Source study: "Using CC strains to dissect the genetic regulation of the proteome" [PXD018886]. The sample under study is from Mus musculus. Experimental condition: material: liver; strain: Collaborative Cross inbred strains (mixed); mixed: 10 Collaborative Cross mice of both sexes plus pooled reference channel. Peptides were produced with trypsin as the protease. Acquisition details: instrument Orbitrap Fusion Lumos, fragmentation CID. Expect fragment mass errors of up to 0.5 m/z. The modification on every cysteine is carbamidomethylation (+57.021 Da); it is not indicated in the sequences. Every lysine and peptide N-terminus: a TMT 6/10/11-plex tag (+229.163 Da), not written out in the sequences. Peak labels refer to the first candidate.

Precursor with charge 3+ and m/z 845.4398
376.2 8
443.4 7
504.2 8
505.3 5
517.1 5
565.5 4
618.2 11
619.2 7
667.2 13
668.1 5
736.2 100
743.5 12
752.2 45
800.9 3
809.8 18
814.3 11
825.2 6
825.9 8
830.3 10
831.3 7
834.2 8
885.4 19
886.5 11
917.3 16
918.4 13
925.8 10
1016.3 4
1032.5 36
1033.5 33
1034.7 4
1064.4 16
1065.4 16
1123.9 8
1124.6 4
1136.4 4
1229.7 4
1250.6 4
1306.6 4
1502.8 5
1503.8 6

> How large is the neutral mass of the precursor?
Neutral mass: 2533.298 Da; formula: (m/z − 1.00728) × 3.

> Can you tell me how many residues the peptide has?
20 residues long.

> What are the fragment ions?
- y3, 376.2
- y4, 504.2
- b3, 618.2
- y5, 667.2
- y5 isotope, 668.1
- b12 2+, 736.2
- y13 2+, 752.2
- b13 2+, 809.8
- b5, 814.3
- y14 2+, 825.2
- y6, 830.3
- y6 isotope, 831.3
- b6, 885.4
- b6 isotope, 886.5
- y7, 917.3
- b15-H2O 2+ or b15-NH3 2+, 925.8
- b7, 1032.5
- y8, 1064.4
- b18 2+, 1123.9
- y11, 1306.6

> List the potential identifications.
QFLPVAFPVGNAFSYYQSNR
P(correct): 0.99

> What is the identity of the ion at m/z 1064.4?
m/z 1064.4 = y8; the last 8 residues (FSYYQSNR), charge 1+.